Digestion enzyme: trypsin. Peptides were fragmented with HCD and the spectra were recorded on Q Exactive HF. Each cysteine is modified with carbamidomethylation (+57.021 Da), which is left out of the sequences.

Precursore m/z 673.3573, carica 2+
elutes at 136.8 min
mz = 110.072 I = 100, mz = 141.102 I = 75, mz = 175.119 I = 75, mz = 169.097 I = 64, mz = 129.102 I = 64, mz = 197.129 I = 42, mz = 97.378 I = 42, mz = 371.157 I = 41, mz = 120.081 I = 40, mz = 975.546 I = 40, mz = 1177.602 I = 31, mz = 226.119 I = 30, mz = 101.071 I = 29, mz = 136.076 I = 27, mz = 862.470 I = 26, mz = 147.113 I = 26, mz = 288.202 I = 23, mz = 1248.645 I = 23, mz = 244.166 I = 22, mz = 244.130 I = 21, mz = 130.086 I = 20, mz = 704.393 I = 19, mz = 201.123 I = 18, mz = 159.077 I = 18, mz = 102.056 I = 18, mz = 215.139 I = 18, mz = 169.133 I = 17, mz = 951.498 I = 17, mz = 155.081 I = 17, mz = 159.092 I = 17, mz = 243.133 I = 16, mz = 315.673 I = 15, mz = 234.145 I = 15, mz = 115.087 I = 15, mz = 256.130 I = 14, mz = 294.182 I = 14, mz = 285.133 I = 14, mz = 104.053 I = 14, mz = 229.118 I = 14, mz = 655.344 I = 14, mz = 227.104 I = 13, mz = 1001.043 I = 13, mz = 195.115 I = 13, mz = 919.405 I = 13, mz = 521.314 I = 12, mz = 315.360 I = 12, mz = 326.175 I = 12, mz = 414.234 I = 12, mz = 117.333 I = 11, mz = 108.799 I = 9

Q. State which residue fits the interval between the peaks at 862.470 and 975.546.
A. Gap of 113.076 observed, consistent with residue mass 113.084 for leucine or isoleucine (L/I).

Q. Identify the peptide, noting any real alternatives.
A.
1) PASDLSATVSELR - firm

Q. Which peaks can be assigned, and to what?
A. 141.102 (a2), 175.119 (y1), 169.097 (b2), 371.157 (b4), 975.546 (y9), 1177.602 (y11), 862.470 (y8), 288.202 (y2), 1248.645 (y12), 704.393 (y6), 102.056 (imm. E), 256.130 (b3)

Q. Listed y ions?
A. y1, y2, y6, y8, y9, y11 and y12.